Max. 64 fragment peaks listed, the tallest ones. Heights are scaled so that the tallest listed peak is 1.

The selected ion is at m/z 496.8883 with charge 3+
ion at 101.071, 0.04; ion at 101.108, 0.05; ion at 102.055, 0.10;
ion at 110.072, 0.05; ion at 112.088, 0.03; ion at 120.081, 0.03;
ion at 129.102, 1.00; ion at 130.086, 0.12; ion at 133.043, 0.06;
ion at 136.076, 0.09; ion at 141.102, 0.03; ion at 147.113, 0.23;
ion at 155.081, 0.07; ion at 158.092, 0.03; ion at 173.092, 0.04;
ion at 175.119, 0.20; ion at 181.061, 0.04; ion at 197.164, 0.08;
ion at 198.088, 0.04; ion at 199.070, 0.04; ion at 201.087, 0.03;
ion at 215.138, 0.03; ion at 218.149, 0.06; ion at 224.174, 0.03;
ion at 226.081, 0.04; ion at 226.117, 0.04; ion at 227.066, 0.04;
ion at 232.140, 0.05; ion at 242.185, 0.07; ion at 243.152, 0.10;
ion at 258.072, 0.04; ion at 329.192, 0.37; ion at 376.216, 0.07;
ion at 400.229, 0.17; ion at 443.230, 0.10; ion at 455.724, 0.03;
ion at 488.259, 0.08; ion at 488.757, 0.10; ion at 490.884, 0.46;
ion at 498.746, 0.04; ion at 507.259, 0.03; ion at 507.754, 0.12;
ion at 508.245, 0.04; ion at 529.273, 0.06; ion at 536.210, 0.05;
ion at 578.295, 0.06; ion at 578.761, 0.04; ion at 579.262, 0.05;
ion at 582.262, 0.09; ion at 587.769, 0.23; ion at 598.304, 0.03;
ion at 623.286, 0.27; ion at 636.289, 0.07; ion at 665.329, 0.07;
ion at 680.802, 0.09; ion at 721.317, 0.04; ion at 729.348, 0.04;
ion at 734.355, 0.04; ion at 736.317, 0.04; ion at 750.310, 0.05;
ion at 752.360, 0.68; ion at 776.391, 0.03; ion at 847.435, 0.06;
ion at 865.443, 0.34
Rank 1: QDAC(+57.02)ERAEEPQR, high
PTMs: carbamidomethylation on C4; Theoretical neutral mass: 1487.6423 Da; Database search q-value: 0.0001; Taxon: Mus musculus; Observed mass: 1487.643 Da; Order taken from the database: A7-E8, P10-Q11
Marked peaks: a1 101.071 | imm. E 102.055 | imm. R-NH3 112.088 | imm. C(cam) 133.043 | y1-NH3 158.092 | y1 175.119 | b2-H2O 226.081 | b2-NH3 227.066 | y3 400.229 | y7(2+) 443.230 | precursor-H2O(3+) 490.884 | y8-H2O(2+) 498.746 | y8(2+) 507.754 | y4 529.273 | b9-H2O(2+) 536.210 | y9-H2O(2+) 578.761 | y9-NH3(2+) 579.262 | y9(2+) 587.769 | y10(2+) 623.286 | y11(2+) 680.802 | y6 729.348
Likely co-fragmented peptide: KLSSAMSAAK/2 at m/z 497.27, with y1 147.113 | y2 218.149 | b2 242.185 | y4 376.216 | y5 507.259 | y6 578.295 | y7 665.329 | y8 752.360 | b9 847.435 | y9 865.443

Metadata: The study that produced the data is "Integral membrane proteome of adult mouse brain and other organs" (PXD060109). The sample was prepared from Mus musculus. Conditions of this sample: genotype: wild type; material: forebrain; extract: integral membrane fraction (carbonate-extracted); time: adult. The digest was prepared with trypsin.